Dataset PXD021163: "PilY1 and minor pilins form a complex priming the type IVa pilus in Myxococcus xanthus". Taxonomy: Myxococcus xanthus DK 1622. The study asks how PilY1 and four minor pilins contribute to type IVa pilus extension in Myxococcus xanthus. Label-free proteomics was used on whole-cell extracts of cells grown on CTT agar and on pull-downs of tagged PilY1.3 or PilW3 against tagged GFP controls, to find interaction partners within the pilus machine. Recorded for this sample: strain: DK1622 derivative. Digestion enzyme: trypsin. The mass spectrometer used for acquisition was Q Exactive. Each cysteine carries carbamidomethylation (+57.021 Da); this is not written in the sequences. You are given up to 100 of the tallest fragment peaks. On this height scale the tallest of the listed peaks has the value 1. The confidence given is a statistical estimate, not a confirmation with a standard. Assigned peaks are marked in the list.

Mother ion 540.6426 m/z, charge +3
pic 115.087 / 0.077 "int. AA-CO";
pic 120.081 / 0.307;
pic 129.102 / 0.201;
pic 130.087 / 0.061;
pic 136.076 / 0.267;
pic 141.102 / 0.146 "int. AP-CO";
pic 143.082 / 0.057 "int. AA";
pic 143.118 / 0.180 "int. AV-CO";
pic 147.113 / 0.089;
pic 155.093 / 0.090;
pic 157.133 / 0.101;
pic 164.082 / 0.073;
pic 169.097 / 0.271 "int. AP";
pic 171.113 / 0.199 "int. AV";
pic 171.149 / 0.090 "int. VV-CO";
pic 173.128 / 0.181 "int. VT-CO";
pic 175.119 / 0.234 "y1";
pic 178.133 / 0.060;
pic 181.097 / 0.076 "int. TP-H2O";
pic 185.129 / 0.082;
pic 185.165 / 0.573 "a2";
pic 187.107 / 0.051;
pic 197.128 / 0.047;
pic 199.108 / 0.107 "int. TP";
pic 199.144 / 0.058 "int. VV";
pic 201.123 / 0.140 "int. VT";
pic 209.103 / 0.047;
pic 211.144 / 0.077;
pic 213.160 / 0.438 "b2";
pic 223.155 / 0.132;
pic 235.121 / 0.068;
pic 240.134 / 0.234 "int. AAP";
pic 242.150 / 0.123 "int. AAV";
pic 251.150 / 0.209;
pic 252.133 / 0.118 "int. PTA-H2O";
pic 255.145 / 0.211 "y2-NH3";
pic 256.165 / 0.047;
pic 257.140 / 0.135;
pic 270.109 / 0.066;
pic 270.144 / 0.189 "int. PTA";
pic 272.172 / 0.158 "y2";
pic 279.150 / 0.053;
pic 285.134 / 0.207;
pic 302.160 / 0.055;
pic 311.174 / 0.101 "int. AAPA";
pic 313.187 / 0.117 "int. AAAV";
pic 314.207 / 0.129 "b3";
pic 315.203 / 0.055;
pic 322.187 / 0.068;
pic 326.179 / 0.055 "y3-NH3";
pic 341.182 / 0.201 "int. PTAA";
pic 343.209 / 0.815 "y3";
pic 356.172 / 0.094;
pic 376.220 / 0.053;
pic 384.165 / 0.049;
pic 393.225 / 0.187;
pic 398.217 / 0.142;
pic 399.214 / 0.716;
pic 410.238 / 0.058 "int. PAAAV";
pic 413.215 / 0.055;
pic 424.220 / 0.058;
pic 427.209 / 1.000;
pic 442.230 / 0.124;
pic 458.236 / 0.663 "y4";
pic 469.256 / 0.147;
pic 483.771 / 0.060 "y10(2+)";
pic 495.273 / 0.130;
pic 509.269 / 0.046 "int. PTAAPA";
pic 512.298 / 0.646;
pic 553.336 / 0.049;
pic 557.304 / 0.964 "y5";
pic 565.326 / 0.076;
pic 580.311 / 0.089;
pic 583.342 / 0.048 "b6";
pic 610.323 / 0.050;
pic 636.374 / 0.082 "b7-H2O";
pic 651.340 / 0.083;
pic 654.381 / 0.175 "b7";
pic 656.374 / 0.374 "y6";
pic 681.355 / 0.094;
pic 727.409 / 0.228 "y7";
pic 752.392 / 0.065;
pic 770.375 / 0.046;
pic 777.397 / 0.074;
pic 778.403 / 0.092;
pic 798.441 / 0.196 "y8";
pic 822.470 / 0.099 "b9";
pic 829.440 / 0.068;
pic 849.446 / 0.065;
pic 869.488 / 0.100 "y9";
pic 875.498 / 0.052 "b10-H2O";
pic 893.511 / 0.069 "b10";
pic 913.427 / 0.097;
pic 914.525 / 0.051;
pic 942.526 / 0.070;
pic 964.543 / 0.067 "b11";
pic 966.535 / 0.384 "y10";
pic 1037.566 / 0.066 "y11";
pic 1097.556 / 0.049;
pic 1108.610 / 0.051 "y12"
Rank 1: LVTPTAAPAAAVVDAPR, probability 99%
Modifications: none; Calculated mass: 1618.9043 Da; Error: +1.1 ppm; Share of listed intensity explained: 56%; Bond coverage: 14 of 16; Protein: MJ0042 family finger-like domain/tetratricopeptide repeat protein (MXAN_1942, Q1DAZ3); Position in protein: 778-794